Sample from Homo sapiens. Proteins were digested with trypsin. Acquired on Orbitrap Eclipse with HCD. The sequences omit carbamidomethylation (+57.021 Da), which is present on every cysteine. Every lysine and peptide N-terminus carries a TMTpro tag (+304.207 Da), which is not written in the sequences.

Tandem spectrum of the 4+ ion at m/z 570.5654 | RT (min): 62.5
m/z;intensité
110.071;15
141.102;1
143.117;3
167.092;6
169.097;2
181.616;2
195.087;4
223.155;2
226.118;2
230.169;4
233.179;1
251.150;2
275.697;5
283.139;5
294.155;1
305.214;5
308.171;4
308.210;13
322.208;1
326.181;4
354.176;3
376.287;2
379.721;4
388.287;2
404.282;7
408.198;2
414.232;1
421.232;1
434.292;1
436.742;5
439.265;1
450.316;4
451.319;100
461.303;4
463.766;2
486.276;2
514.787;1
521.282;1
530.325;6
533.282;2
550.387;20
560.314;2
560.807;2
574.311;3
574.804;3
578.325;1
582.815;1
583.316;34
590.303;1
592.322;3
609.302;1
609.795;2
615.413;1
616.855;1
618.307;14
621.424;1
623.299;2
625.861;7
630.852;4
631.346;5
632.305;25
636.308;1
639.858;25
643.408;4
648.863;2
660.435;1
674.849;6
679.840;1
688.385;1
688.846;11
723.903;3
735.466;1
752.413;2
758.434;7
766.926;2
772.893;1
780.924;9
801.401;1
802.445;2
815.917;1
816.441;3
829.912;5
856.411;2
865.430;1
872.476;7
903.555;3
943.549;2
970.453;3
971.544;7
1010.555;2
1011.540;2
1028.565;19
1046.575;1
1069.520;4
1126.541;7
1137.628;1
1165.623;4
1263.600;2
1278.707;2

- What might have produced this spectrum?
  VGS[Phospho]LDNVGHLPAGGAVK [0.99]

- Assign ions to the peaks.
  110.07 = immonium H; 141.10 = int PA-CO; 167.09 = int GH-CO; 169.10 = int PA; 195.09 = int GH; 223.16 = int HL-CO; 226.12 = int PAG; 251.15 = int HL; 275.70 = y2++; 283.14 = int PAGG; 294.16 = int VGH; 305.21 = tag ion; 308.17 = int GHL; 354.18 = int PAGGA; 376.29 = a1; 404.28 = b1; 408.20 = int NVGH; 434.29 = y1-NH3; 451.32 = y1; 461.30 = b2; 530.33 = b3-H3PO4; 550.39 = y2; 583.32 = b9-H3PO4++; 621.42 = y3; 623.30 = b9-H2O++; 632.31 = b9++; 639.86 = b10-H3PO4++; 643.41 = b4-H3PO4; 660.44 = y4-H2O; 679.84 = b10-H2O++; 688.39 = b11-H3PO4++; 688.85 = b10++; 723.90 = b12-H3PO4++; 735.47 = y5; 752.41 = b13-H3PO4++; 758.43 = b5-H3PO4; 772.89 = b12++; 780.92 = b14-H3PO4++; 801.40 = b13++; 816.44 = b15-H3PO4++; 829.91 = b14++; 856.41 = b5; 865.43 = b15++; 872.48 = b6-H3PO4; 903.56 = y7; 970.45 = b6; 971.54 = b7-H3PO4; 1028.57 = b8-H3PO4; 1069.52 = b7; 1126.54 = b8; 1165.62 = b9-H3PO4; 1263.60 = b9; 1278.71 = b10-H3PO4

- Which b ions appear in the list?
  b1, b2, b5, b6, b7, b8, b9, b10, b12, b13, b14 and b15.